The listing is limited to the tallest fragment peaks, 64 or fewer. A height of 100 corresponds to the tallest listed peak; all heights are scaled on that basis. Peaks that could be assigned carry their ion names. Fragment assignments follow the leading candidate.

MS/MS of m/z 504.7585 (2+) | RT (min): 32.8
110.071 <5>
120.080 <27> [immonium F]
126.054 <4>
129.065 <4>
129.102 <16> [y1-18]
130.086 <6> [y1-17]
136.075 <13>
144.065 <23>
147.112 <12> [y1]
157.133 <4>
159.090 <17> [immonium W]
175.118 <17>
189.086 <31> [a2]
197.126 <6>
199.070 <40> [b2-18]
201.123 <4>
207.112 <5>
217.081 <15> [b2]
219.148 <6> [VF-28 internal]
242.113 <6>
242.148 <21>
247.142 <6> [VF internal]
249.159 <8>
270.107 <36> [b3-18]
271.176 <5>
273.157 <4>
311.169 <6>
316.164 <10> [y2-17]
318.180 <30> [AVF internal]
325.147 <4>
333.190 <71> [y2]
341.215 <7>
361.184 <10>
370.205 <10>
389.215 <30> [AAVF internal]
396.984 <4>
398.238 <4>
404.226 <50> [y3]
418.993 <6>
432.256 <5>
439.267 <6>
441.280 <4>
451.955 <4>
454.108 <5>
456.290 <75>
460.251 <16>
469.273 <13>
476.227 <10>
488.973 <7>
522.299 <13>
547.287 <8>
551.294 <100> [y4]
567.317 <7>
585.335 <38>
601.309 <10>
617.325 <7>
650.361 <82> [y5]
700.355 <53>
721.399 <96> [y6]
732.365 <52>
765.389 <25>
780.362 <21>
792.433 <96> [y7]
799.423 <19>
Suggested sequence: DTAAVFAWK - very strong
Theoretical neutral mass: 1007.5076 Da
Precursor mass error: -5.1 ppm
Bonds covered: 7 of 8
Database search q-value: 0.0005
Protein match: Adenosylhomocysteinase (PPAR00522_LOCUS1099, A0A7S0UR49)
Measured neutral mass: 1007.502 Da
Order not shown by the fragments: D1-T2
Likely interfering peptide: AGIQVIQVDEPAIR (3+, m/z 503.62): b2 = 129.065 | y1 = 175.118 | b3 = 242.148 | b4 = 370.205 | y4 = 456.290 | b5 = 469.273 | y5 = 585.335 | y6 = 700.355 | y7 = 799.423

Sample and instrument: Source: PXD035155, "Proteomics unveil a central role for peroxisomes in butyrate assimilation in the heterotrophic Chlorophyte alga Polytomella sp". Sampled organism(s): Polytomella sp. SAG 198.80. Experimental condition: strain: SAG 198.80; material: cells; medium: HAP medium with acetate (1 gC/L); time: exponential growth phase. Proteolysis was carried out with trypsin. Instrument = Q Exactive HF.